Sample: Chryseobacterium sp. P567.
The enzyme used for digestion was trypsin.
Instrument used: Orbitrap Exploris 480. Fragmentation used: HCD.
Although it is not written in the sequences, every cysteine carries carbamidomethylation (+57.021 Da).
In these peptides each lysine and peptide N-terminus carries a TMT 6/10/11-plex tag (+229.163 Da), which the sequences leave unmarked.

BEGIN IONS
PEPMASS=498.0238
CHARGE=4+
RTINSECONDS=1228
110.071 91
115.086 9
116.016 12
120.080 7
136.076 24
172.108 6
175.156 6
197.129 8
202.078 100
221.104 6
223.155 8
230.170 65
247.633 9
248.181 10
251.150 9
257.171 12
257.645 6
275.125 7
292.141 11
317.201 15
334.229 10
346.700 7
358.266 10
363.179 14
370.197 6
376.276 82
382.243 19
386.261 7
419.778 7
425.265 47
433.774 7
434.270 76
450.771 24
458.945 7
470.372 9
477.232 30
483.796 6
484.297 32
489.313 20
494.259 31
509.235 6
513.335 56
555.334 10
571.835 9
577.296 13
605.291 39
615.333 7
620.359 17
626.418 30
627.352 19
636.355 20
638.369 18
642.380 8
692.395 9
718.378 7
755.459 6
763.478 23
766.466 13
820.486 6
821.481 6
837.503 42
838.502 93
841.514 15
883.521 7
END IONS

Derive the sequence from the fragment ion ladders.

For the precursor at m/z 498.0238 in charge state 4+, the neutral mass is 1988.066 Da.

y-ion series, C-terminus onward, starting at 19.018 (water plus a proton):
y1 376.276: +357.258 = K(+229.16)
y2 513.335: +137.059 = H
y3 626.418: +113.083 = L/I
y4 763.478: +137.060 = H
Remainder from the last y ion to MH+: 1225.60 = residues not identified by this step

b series, N-terminal end first, starting from the mass of a proton (1.007):
b1 317.201: +316.194 = S with the terminal +229.16
b2 477.232: +160.031 = C(+57.02)
b3 605.291: +128.059 = Q
b4 718.378: +113.087 = L/I

From b 718.378, y 763.478 and the neutral mass: 508.22 = residues not identified by this step

The steps fix SCQL[508.22]HLHK, where a mass stands for residues that they leave open. Leu and Ile weigh the same, so both are written L.

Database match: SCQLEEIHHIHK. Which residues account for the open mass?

508.22 Da is EEIH, whose residues add up to 508.228.
The whole peptide comes to 1988.067 Da, against 1988.066 measured.

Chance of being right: 99%
Annotation: Imm-H = 110.07 | y1+ = 376.28 | intact tag = 230.17 | y2+ = 513.34 | b3+ = 605.29 | b2+ = 477.23 | y3+ = 626.42 | y5++ = 450.77 | y4+ = 763.48 | y8++ = 636.36 | y4++ = 382.24 | y8-H2O++ = 627.35 | b1+ = 317.20 | a3+ = 577.30 | y2++ = 257.17 | y1-H2O+ = 358.27 | y7++ = 571.84 | b4+ = 718.38 | internal EEIH = 509.24